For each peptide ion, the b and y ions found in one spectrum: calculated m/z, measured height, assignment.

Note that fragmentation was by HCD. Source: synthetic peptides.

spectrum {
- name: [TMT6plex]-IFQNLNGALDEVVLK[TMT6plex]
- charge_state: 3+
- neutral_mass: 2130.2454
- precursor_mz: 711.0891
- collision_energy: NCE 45
343.254	60.99 [b1]
344.252	8.00 [y4(2+)]
376.276	100.00 [y1]
489.360	79.00 [y2]
588.428	54.00 [y3]
618.381	58.01 [b3]
687.497	10.00 [y4]
732.424	99.02 [b4]
816.539	7.00 [y5]
845.508	24.00 [b5]
931.566	10.00 [y6]
959.551	12.00 [b6]
1016.573	13.00 [b7]
1044.650	3.00 [y7]
1087.610	12.00 [b8]
}

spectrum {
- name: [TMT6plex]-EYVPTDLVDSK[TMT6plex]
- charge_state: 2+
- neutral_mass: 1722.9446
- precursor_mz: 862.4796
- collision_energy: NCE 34
359.213	34.01 [b1]
376.276	22.00 [y1]
463.308	68.02 [y2]
522.276	75.98 [b2]
578.335	15.00 [y3]
621.345	100.00 [b3]
677.403	9.00 [y4]
790.487	29.00 [y5]
905.514	6.00 [y6]
934.472	25.00 [b6]
1103.615	79.98 [y8]
1146.624	8.00 [b8]
1202.683	12.00 [y9]
1261.651	20.00 [b9]
1365.746	7.00 [y10]
}

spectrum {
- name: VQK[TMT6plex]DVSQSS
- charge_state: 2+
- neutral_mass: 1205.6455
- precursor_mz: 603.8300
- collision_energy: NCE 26
193.082	12.00 [y2]
228.134	18.01 [b2]
321.140	11.00 [y3]
350.713	17.00 [b4(2+)]
400.247	10.00 [b5(2+)]
408.173	20.00 [y4]
443.763	15.00 [b6(2+)]
490.267	7.00 [y7(2+)]
507.793	35.01 [b7(2+)]
551.309	32.01 [b8(2+)]
585.392	15.00 [b3]
700.419	37.01 [b4]
799.488	100.00 [b5]
886.520	64.01 [b6]
979.526	32.01 [y7]
1014.578	18.01 [b7]
}

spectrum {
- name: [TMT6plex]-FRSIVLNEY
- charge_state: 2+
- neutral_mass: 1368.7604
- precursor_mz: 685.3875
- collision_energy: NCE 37
182.081	23.00 [y1]
311.124	3.00 [y2]
367.232	21.00 [b4(2+)]
377.239	4.00 [b1]
416.766	45.00 [b5(2+)]
425.167	3.00 [y3]
473.308	42.99 [b6(2+)]
530.329	100.00 [b7(2+)]
533.340	7.00 [b2]
594.851	54.00 [b8(2+)]
620.372	7.00 [b3]
733.456	18.99 [b4]
832.524	46.00 [b5]
945.608	28.00 [b6]
993.536	3.00 [y8]
1059.651	32.01 [b7]
1188.694	6.00 [b8]
}

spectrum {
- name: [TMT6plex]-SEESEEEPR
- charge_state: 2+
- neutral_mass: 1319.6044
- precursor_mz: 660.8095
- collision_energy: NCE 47
175.119	45.00 [y1]
272.172	100.00 [y2]
317.202	10.00 [b1]
401.214	6.00 [y3]
446.245	15.00 [b2]
575.287	23.00 [b3]
662.319	18.01 [b4]
746.332	8.00 [y6]
791.362	25.00 [b5]
875.374	9.00 [y7]
920.405	12.00 [b6]
1049.447	5.00 [b7]
}

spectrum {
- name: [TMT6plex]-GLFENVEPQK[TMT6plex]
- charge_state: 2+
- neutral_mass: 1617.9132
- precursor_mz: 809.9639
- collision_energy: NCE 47
287.192	100.00 [b1]
376.276	49.00 [y1]
400.276	71.00 [b2]
504.334	10.00 [y2]
547.344	32.01 [b3]
601.387	37.01 [y3]
676.387	35.01 [b4]
730.430	3.00 [y4]
790.430	36.01 [b5]
889.498	4.00 [b6]
1018.541	2.00 [b7]
}

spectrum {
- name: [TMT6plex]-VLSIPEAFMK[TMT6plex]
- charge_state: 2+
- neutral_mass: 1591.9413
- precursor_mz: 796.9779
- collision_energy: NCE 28
329.239	36.01 [b1]
376.276	20.00 [y1]
442.323	26.00 [b2]
476.262	5.00 [y6(2+)]
507.316	6.00 [y2]
529.355	27.00 [b3]
642.439	83.01 [b4]
654.385	7.00 [y3]
725.422	13.00 [y4]
868.534	7.00 [b6]
939.571	5.00 [b7]
951.517	100.00 [y6]
1064.601	5.00 [y7]
1151.633	13.00 [y8]
1217.680	5.00 [b9]
1264.717	13.00 [y9]
}

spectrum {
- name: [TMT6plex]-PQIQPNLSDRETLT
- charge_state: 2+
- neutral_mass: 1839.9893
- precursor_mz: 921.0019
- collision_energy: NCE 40
455.282	100.00 [b2]
568.366	60.99 [b3]
619.341	66.99 [y5]
689.886	11.00 [b10(2+)]
696.424	100.00 [b4]
734.368	6.00 [y6]
821.400	6.00 [y7]
861.473	6.00 [b13(2+)]
907.520	29.00 [b6]
1020.604	14.00 [b7]
1107.636	7.00 [b8]
1145.580	41.99 [y10]
1222.663	11.00 [b9]
1273.638	10.00 [y11]
1386.722	12.00 [y12]
}

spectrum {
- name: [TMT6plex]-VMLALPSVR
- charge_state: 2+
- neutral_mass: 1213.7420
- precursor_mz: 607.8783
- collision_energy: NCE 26
175.119	60.01 [y1]
329.239	75.00 [b1]
458.272	23.00 [y4]
460.279	29.00 [b2]
571.356	15.00 [y5]
573.363	24.00 [b3]
642.393	31.01 [y6]
644.400	37.99 [b4]
755.477	34.01 [y7]
757.484	87.01 [b5]
886.518	100.00 [y8]
941.569	18.99 [b7]
1040.638	21.00 [b8]
}

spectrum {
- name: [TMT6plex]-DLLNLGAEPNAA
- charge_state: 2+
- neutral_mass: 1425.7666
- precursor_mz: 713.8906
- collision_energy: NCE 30
161.092	2.00 [y2]
275.135	7.00 [y3]
345.197	3.00 [b1]
372.188	73.00 [y4]
458.281	5.00 [b2]
501.230	3.00 [y5]
571.365	6.00 [b3]
685.408	23.00 [b4]
798.492	15.00 [b5]
855.514	14.00 [b6]
926.551	28.00 [b7]
1055.593	100.00 [b8]
}

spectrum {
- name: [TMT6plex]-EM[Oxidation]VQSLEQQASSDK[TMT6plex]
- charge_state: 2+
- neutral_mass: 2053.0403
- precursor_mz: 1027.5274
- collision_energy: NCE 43
359.213	83.01 [b1]
376.276	100.00 [y1]
491.303	13.00 [y2]
506.248	16.00 [b2]
578.335	17.00 [y3]
605.317	4.00 [b3]
665.367	21.00 [y4]
733.375	5.00 [b4]
736.404	17.00 [y5]
820.407	3.00 [b5]
864.462	6.00 [y6]
933.491	1.00 [b6]
992.521	4.00 [y7]
1062.534	1.00 [b7]
1121.564	3.00 [y8]
1234.648	3.00 [y9]
1321.680	2.00 [y10]
}

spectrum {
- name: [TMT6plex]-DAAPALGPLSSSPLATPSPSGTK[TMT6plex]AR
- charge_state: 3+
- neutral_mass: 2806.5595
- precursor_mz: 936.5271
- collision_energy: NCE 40
175.119	6.00 [y1]
246.156	2.00 [y2]
345.197	18.01 [b1]
381.245	2.00 [y5(2+)]
416.234	30.00 [b2]
473.288	9.00 [y7(2+)]
487.271	68.02 [b3]
516.804	3.00 [y8(2+)]
565.330	20.00 [y9(2+)]
584.324	10.00 [b4]
603.414	2.00 [y3]
615.854	6.00 [y10(2+)]
651.372	3.00 [y11(2+)]
655.361	68.99 [b5]
704.462	1.00 [y4]
756.441	8.00 [y13(2+)]
761.483	4.00 [y5]
768.445	50.98 [b6]
799.957	1.00 [y14(2+)]
825.467	100.00 [b7]
848.515	2.00 [y6]
922.520	2.00 [b8]
945.568	17.00 [y7]
992.057	1.00 [y18(2+)]
1020.568	1.00 [y19(2+)]
1032.600	9.00 [y8]
1035.604	7.00 [b9]
1112.629	17.00 [y21(2+)]
1122.636	4.00 [b10]
1129.653	81.01 [y9]
1209.668	3.00 [b11]
1230.700	18.01 [y10]
1296.700	5.00 [b12]
1301.737	18.01 [y11]
1414.822	6.00 [y12]
1511.874	21.00 [y13]
1598.906	4.00 [y14]
1685.938	3.00 [y15]
1772.970	3.00 [y16]
}